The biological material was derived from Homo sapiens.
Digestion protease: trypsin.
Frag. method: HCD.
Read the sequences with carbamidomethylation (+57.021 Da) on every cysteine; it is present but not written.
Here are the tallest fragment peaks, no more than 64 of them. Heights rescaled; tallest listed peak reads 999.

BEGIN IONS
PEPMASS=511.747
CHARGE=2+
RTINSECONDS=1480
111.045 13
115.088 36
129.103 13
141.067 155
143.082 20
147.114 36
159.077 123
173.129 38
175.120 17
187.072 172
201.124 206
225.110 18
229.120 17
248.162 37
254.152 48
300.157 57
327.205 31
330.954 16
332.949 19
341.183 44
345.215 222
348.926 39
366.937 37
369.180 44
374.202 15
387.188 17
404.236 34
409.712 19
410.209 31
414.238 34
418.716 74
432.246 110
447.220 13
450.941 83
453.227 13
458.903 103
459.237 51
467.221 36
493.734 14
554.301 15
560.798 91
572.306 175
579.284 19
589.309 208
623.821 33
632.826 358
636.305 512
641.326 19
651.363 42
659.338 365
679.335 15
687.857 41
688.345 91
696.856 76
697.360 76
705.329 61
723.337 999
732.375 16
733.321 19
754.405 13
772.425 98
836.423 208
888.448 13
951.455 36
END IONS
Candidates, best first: {"ADLSGM[Oxidation]SPTK": "99%"}
PTMs: oxidation on M6
Formula: C41H71N11O17S
Intensity explained: 66%
Bonds covered: 9 of 9
Protein: Serpin B11 (SERPINB11, Q96P15)
Taxon: Homo sapiens
Precursor neutral mass: 1021.479 Da
Ion assignments:
| m/z | ion |
|---|---|
| 129.10 | y1-H2O |
| 147.11 | y1 |
| 159.08 | a2 |
| 173.13 | int. LS-CO |
| 187.07 | b2 |
| 201.12 | int. LS |
| 229.12 | int. DL |
| 248.16 | y2 |
| 300.16 | b3 |
| 327.21 | y3-H2O |
| 345.22 | y3 |
| 369.18 | b4-H2O |
| 387.19 | b4 |
| 409.71 | y8-H2O 2+ |
| 414.24 | y4-H2O |
| 418.72 | y8 2+ |
| 432.25 | y4 |
| 467.22 | y9-H2O 2+ |
| 572.31 | y6-CH4SO |
| 579.28 | y5 |
| 636.31 | y6 |
| 659.34 | y7-CH4SO |
| 705.33 | y7-H2O |
| 723.34 | y7 |
| 772.43 | y8-CH4SO |
| 836.42 | y8 |
| 951.46 | y9 |